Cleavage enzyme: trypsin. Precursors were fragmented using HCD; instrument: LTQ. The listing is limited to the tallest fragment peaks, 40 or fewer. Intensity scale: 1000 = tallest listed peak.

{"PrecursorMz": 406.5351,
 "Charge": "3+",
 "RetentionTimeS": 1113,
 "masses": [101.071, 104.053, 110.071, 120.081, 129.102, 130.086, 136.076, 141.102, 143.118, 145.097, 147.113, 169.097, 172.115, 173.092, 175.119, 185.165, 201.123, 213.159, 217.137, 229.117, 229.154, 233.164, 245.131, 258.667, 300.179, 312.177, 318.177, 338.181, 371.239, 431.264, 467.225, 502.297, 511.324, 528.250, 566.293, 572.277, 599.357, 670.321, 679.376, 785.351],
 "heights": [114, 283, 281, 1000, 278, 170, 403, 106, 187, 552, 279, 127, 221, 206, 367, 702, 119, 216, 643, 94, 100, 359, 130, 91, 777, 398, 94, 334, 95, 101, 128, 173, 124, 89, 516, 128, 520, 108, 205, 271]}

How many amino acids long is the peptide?
A total of 11 residues.

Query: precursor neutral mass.
1216.583 Da, which is the difference m/z − 1.00728 multiplied by 3.

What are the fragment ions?
175.119 = y1 +R; 312.177 = y2 +H; 528.250 = y4 +TD; 670.321 = y6 +AA; 785.351 = y7 +D; 173.092 = b2 +TA; 145.097 = a2; 110.071 = imm H; 120.081 = imm F

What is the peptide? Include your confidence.
TAFIDAATDHR (confident, 99%)